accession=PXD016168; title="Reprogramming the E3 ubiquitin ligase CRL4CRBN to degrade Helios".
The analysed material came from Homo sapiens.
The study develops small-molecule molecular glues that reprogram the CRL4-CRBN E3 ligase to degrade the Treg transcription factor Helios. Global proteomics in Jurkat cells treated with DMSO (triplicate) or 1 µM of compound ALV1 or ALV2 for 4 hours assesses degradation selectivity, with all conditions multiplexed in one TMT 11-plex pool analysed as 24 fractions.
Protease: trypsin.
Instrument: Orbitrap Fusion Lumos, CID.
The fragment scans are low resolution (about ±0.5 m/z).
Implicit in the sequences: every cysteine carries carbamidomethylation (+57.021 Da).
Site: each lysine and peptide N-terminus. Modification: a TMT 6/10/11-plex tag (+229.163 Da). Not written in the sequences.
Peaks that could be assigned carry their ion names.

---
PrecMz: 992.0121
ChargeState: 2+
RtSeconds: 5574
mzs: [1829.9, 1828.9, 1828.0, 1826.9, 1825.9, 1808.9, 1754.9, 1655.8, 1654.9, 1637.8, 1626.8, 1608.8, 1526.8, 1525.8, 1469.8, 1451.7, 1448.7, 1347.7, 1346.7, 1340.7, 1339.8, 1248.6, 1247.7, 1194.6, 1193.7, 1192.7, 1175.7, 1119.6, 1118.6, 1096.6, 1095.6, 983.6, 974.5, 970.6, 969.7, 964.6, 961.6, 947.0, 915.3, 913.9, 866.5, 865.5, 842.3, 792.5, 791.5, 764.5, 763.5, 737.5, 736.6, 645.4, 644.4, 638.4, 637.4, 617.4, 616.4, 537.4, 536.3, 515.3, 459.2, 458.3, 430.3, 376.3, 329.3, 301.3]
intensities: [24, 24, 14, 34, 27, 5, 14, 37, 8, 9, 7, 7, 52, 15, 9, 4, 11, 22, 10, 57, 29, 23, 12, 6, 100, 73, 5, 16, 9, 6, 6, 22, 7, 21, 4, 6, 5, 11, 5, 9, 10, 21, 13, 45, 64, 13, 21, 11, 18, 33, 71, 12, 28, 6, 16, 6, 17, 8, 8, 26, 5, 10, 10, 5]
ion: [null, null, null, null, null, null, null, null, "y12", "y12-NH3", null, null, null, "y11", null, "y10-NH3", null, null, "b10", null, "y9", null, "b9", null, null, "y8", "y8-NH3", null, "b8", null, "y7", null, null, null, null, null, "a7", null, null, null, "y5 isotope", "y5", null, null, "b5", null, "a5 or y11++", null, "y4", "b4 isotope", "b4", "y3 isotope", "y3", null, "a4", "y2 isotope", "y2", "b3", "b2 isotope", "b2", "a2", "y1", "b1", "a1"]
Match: VEGEFPTEEVTCK
Chance of being right: 99%
Alternative assignments: none close
Molecular formula: C81[13C]8H141N17[15N]2O29S | Precursor mass error: +1.2 ppm | Bonds covered: 11 of 12 | Protein's organism: Homo sapiens